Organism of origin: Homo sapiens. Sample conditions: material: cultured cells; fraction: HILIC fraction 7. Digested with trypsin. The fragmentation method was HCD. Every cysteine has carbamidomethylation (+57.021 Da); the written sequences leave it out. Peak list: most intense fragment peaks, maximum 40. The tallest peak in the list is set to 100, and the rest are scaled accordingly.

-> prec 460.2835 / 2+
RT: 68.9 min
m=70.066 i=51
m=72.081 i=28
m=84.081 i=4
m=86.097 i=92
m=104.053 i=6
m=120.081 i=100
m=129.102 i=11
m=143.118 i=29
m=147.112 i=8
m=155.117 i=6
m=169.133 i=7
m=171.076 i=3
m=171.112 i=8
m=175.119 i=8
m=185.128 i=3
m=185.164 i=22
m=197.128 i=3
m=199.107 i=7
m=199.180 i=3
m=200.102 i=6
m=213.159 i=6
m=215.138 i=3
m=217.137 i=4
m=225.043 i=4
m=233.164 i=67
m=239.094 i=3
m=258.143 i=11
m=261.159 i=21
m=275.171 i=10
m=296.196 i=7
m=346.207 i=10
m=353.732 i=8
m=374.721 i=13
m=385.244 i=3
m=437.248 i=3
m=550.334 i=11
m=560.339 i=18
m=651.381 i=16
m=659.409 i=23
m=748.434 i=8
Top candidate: FLVTLAQK
Posterior probability: 99%
Runners-up: nothing close
Molecular formula: C44H74N10O11; Calculated mass: 918.5539 Da; Matched intensity: 69%; Bond coverage: 5 of 7; Order not shown by the fragments: F1-L2, T4-L5
Explained peaks: 72.081 imm(V), 84.081 imm(K-NH3), 86.097 imm(L/I), 120.081 imm(F), 129.102 y1-H2O, 147.112 y1, 185.128 internal LA, 185.164 internal LV-CO, 197.128 internal TL-H2O, 200.102 internal AQ, 213.159 internal LV, 215.138 internal TL, 233.164 a2, 258.143 y2-NH3, 261.159 b2, 275.171 y2, 346.207 y3, 385.244 internal VTLA, 560.339 y5, 659.409 y6